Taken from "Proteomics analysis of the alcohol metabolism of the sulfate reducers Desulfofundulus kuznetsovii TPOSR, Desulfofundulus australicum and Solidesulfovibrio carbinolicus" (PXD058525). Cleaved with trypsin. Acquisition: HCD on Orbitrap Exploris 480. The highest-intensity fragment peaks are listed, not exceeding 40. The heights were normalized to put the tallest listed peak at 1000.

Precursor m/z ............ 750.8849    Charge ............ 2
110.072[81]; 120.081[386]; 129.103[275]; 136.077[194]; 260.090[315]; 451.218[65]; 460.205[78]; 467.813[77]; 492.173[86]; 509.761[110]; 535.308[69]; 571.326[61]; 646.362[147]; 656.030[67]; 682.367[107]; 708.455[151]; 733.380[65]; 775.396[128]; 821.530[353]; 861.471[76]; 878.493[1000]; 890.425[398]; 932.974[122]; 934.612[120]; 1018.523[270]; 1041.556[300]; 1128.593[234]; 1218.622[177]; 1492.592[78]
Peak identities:
y4	535.31
y5	682.37
y7	878.49
y8	1041.56
y9	1128.59
b3	260.09
b5	460.21
y7-NH3	861.47
imm F	120.08
imm Y	136.08
Peptide candidates: {"SGDLSYPVFNFVR": 0.99}
PTMs: none; Bond coverage: 6 of 12; Protein match: Heterodisulfide reductase subunit A (C3Y92_17695, A0A4P6HU23); Observed mass: 1499.755 Da